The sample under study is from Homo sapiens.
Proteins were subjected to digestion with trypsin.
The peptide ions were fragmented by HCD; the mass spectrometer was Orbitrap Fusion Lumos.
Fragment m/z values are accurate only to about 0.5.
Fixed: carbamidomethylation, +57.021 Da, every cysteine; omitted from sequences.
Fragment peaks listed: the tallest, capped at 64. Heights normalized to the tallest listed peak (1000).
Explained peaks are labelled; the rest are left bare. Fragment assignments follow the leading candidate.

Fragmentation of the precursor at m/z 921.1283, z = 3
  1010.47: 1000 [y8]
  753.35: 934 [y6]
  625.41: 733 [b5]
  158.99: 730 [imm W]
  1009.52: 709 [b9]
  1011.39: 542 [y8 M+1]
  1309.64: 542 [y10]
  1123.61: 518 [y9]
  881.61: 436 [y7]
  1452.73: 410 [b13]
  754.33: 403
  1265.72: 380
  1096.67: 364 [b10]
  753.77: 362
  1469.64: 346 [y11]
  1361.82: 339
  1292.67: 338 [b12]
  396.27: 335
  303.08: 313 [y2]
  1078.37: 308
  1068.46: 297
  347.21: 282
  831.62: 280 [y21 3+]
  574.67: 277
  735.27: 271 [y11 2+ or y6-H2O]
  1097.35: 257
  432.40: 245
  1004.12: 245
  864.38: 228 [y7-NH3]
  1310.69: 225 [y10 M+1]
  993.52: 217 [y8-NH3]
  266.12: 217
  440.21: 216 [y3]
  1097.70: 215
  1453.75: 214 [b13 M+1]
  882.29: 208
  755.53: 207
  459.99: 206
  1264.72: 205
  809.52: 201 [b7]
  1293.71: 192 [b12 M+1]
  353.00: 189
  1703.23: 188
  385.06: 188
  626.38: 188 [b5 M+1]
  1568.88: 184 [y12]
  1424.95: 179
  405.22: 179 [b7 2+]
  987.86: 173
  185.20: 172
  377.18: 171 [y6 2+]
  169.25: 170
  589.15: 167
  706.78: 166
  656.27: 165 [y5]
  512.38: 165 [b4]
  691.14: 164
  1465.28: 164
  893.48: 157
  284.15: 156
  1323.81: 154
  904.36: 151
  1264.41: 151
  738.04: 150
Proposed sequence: RLELLPSAESPVCWLEQPESHQR
Confidence: confident, 99%
Alternative assignments: none
Modified residues: only the fixed ones
Molecular formula: C120H189N35O38S
Intensity explained: 58%
Backbone bonds with an ion: 16 of 22
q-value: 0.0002
Stretches of unproven order: R1-L2, E3-L4, P6-S7, A8-E9, E19-S20, Q22-R23